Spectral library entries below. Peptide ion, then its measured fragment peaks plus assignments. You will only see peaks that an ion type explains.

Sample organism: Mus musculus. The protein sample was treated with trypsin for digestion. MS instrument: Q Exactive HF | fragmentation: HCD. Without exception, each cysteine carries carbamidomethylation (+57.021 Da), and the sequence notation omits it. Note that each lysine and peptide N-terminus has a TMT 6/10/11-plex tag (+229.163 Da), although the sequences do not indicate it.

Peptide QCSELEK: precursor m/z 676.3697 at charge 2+
230.170 999 whole tag
330.233 172 a1
358.228 213 b1
376.275 266 y1
490.264 35 a2
505.318 118 y2
518.260 119 b2
605.291 66 b3
618.402 96 y3
706.339 74 a4
734.334 216 b4
834.476 36 y5
847.416 76 b5
976.459 126 b6
994.506 87 y6
Reliability: firm, 99%

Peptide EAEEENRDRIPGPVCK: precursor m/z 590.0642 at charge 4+
133.043 78 imm. C(cam)
155.081 116 int PG
201.087 41 int AE
230.170 831 whole tag
351.202 43 int PGPV
359.212 180 b1
376.275 278 y1
430.249 160 b2
514.292 42 y11³⁺
531.298 93 a3
536.306 999 y2
559.292 314 b3
601.776 83 b8²⁺
635.375 316 y3
660.339 101 a4
671.314 152 b9-NH3²⁺
688.334 192 b4
727.857 137 b10-NH3²⁺
732.427 202 y4
789.448 126 y5
804.895 307 b12-NH3²⁺
817.379 161 b5
886.500 95 y6
Reliability: firm, 99%

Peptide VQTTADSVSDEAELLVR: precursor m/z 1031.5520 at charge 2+
158.092 64 y1-NH3
175.119 396 y1
203.066 60 int DS
227.175 35 int LL
230.170 999 whole tag
257.161 70 y2-NH3
274.188 33 y2
301.243 320 a1
314.171 30 int AEL
329.238 382 b1
370.245 65 y3-NH3
387.272 72 y3
429.303 71 a2
443.214 32 int EAEL
457.297 228 b2
500.355 205 y4
530.351 34 a3
558.344 128 b3
631.399 31 a4
659.393 140 b4
700.434 179 y6
730.430 61 b5
829.478 354 y7
845.456 186 b6
914.476 49 b7-H2O
932.489 130 b7
1217.636 298 y11
1233.614 61 b10
1403.699 63 y13
Reliability: firm, 99%

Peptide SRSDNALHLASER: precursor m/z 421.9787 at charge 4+
158.092 339 y1-NH3
175.119 922 y1
189.087 161 int SE-CO
217.082 196 int SE
223.155 104 int LH-CO
230.170 404 whole tag
251.150 122 int LH
287.135 191 y2-NH3
338.185 409 b4²⁺
374.167 181 y3-NH3
391.193 324 y3
395.206 365 b5²⁺
430.724 297 b6²⁺
444.220 120 y4-H2O
445.204 120 y4-NH3
462.230 999 y4
487.267 168 b7²⁺
575.315 559 y5
658.336 140 b4-NH3
675.362 105 b4
772.380 137 b5-NH3
789.406 180 b5
832.448 235 a6
860.442 210 b6
Reliability: firm, 99%